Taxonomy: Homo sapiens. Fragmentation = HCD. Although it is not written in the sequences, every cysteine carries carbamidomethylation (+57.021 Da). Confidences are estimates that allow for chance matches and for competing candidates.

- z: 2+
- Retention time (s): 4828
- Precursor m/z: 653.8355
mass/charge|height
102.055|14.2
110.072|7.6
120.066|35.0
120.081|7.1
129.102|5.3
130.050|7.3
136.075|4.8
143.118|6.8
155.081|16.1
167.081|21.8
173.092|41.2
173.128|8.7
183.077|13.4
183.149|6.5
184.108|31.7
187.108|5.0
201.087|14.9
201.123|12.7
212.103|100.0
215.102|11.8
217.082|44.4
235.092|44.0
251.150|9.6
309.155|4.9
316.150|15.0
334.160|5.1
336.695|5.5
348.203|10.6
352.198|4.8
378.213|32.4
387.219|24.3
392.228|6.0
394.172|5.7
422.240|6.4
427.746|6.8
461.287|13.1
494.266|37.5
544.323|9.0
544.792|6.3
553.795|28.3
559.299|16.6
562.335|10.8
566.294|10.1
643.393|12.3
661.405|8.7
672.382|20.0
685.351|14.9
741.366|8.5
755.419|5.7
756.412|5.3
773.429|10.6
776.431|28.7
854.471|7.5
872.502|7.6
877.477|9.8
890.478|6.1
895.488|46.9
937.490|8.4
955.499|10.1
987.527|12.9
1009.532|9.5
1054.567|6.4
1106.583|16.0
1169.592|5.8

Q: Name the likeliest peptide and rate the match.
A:
#1 EAPNPIHLTVDT, 0.99

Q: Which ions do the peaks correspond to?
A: 212.10: int(PN), 895.49: y8, 217.08: y2-H2O, 235.09: y2, 173.09: a2, 120.07: y1, 184.11: int(PN-CO), 553.80: y10^2, 672.38: int(PNPIHL), 559.30: int(PNPIH), 1106.58: y10, 316.15: y3-H2O, 201.09: b2, 685.35: y6, 102.06: a1, 183.08: b2-H2O, 461.29: int(PIHL), 201.12: int(TV), 215.10: int(VD), 562.34: int(PIHLT), 348.20: int(PIH), 955.50: b9-H2O, 877.48: y8-H2O, 251.15: int(IH), 1009.53: y9, 173.13: int(TV-CO), 661.41: int(PIHLTV), 741.37: b7-H2O, 110.07: imm H, 422.24: int(PNPI), 1054.57: b10-H2O, 544.79: y10-H2O^2, 1169.59: b11-H2O, 394.17: b4-H2O, 334.16: y3, 187.11: int(VD-CO), 309.16: int(PNP), 352.20: int(HLT)

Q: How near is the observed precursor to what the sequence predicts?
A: The error is 0.0 ppm, given a calculated m/z of 653.8355.

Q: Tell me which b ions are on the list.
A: b2.

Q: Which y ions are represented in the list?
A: y1, y2, y3, y6, y8, y9 and y10.

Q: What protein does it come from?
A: Eukaryotic translation initiation factor 3 subunit F (EIF3F, O00303), residues 193 to 204.